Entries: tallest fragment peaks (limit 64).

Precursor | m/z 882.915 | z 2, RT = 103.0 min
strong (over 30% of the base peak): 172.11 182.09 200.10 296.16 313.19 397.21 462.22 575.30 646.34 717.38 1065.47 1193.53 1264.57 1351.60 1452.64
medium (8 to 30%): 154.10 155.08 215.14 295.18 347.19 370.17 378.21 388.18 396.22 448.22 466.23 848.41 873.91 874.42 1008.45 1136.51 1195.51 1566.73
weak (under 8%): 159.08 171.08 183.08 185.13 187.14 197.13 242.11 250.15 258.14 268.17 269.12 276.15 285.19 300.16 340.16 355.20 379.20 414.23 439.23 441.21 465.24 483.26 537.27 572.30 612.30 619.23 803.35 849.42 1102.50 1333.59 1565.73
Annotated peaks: 159.08 int. SA, 172.11 a2, 182.09 b2-H2O, 183.08 b2-NH3, 185.13 int. AI, 187.14 int. IT-CO, 197.13 int. IT-H2O, 200.10 b2, 215.14 int. IT, 258.14 y2-H2O, 276.15 y2, 285.19 a3, 295.18 b3-H2O, 296.16 b3-NH3, 300.16 int. ALD, 313.19 b3, 347.19 y3, 396.22 b4-H2O, 397.21 b4-NH3, 414.23 b4, 462.22 y4, 483.26 b5-H2O, 572.30 b6, 575.30 y5, 612.30 b7-NH3, 646.34 y6, 717.38 y7, 848.41 y8, 873.91 p-H2O++, 874.42 p-H2O++ 13C, 1008.45 y9, 1065.47 y10, 1136.51 y11, 1193.53 y12, 1264.57 y13, 1333.59 y14-H2O, 1351.60 y14, 1452.64 y15, 1565.73 y16, 1566.73 y16 13C
Assignment: QAITSAGAGC[+57.0215]MAALDAEK (99%)
Modifications: carbamidomethylation on C10; Elemental formula: C71H121N21O27S2; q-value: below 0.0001

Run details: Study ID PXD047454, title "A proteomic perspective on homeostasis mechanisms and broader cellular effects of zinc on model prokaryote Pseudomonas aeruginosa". Origin (species): Pseudomonas aeruginosa PAO1. Recorded for this sample: material: cells; medium: M9 minimal medium; time: 16 h (mid-log phase). The digesting enzyme was trypsin. Data were collected on Q Exactive.